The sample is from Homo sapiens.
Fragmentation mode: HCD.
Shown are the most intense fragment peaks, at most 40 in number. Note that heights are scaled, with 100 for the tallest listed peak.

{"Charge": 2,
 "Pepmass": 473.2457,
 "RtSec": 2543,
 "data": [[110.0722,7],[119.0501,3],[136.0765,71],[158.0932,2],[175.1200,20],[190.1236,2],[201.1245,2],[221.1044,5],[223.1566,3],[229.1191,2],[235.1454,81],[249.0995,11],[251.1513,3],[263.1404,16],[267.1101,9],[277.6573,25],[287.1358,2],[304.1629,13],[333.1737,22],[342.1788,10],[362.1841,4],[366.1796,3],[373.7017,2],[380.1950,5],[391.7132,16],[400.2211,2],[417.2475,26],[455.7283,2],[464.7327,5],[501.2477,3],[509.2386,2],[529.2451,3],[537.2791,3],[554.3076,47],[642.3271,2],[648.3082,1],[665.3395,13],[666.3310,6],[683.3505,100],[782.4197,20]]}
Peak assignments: 110.0722 (imm H); 136.0765 (imm Y); 158.0932 (y1-NH3); 175.1200 (y1); 201.1245 (int VE-CO); 223.1566 (int HI-CO); 229.1191 (int VE); 235.1454 (a2); 249.0995 (int EH-H2O); 251.1513 (int HI); 263.1404 (b2); 267.1101 (int EH); 277.6573 (y4 2+); 287.1358 (y2-NH3); 304.1629 (y2); 333.1737 (y5-H2O 2+); 342.1788 (y5 2+); 362.1841 (int EHI-H2O); 366.1796 (int VEH); 380.1950 (int EHI); 391.7132 (y6 2+); 400.2211 (y3-NH3); 417.2475 (y3); 464.7327 (precursor-NH3 2+); 501.2477 (a4); 509.2386 (int EHIE); 529.2451 (b4); 537.2791 (y4-NH3); 554.3076 (y4); 642.3271 (b5); 665.3395 (y5-H2O); 683.3505 (y5); 782.4197 (y6)
Sequence: YVEHIER (prob. 99%)
PTMs: none; Molecular formula: C42H64N12O13; Calculated monoisotopic mass: 944.4716 Da; Cleavages seen: 6 of 6; Precursor neutral mass: 944.477 Da; Order taken from the database: none